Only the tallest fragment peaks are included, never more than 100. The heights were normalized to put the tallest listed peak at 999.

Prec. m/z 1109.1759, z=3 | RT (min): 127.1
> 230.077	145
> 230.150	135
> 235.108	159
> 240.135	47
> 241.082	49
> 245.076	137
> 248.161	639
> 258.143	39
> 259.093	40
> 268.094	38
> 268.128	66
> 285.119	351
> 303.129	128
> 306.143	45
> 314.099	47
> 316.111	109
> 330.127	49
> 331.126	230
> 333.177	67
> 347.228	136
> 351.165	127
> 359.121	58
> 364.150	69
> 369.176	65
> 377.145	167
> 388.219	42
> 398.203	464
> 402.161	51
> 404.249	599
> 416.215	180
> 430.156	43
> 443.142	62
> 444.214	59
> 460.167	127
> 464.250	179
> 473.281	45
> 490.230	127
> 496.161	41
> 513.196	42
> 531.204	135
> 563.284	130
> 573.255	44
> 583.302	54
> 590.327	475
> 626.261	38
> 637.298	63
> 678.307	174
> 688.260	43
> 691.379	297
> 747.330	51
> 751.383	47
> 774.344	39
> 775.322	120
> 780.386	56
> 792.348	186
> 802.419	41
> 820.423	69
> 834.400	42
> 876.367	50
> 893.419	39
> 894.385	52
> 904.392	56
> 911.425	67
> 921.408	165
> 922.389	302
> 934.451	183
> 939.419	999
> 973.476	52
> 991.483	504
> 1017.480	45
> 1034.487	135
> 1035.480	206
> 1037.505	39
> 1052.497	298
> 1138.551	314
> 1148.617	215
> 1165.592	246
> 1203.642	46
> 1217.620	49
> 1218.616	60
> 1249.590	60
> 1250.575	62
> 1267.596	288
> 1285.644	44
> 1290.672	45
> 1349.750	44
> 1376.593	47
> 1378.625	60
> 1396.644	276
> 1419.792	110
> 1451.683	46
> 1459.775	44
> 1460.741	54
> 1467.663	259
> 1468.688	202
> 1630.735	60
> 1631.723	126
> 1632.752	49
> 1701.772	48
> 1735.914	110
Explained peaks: 248.16 = y2 +TK, 347.23 = y3 +V, 404.25 = y4 +G, 590.33 = y5 +W, 691.38 = y6 +T, 820.42 = y7 +E, 934.45 = y8 +N, 991.48 = y9 +G, 1138.55 = y10 +F, 1267.60 = y11 +E, 1396.64 = y12 +E, 1467.66 = y13 +A, 1630.74 = y14 +Y, 1701.77 = y15 +A, 303.13 = b3 +(cam)-SGT, 416.22 = b4 +I, 563.28 = b5 +F, 678.31 = b6 +D, 792.35 = b7 +N, 939.42 = b8 +F, 1052.50 = b9 +L, 1165.59 = b10 +I, 230.15 = y2-H2O, 802.42 = y7-H2O, 973.48 = y9-H2O, 1250.58 = y11-NH3, 1378.63 = y12-H2O, 285.12 = b3-H2O, 398.20 = b4-H2O, 774.34 = b7-H2O, 775.32 = b7-NH3, 921.41 = b8-H2O, 922.39 = b8-NH3, 1034.49 = b9-H2O, 1035.48 = b9-NH3, 1249.59 = b11-NH3, 388.22 = a4, 911.43 = a8, 230.08 = int(DN), 235.11 = int(AY), 240.14 = int(GVT-H2O), 241.08 = int(EE-H2O), 245.08 = int(DE), 258.14 = int(GVT), 259.09 = int(EE), 306.14 = int(AYA), 316.11 = int(DEA), 330.13 = int(AEE), 331.13 = int(TND), 359.12 = int(NDE), 364.15 = int(EAY), 377.15 = int(FDN), 402.16 = int(GNET), 430.16 = int(NDEA), 460.17 = int(TNDE), 490.23 = int(IFDN)
Plausible peptides:
- (cam)-SGTIFDNFLITNDEAYAEEFGNETWGVTK (70%)

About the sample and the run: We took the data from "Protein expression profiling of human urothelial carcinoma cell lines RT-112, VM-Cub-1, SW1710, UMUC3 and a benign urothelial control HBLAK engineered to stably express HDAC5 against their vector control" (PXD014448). Sample: Homo sapiens. Experimental condition: strain: UM-UC-3; material: cultured cells; genotype: empty vector control; health: urothelial carcinoma; medium: DMEM GlutaMAX with 10% fetal calf serum. Proteolysis was carried out with trypsin. Fragment spectra were generated by HCD and measured on Q Exactive.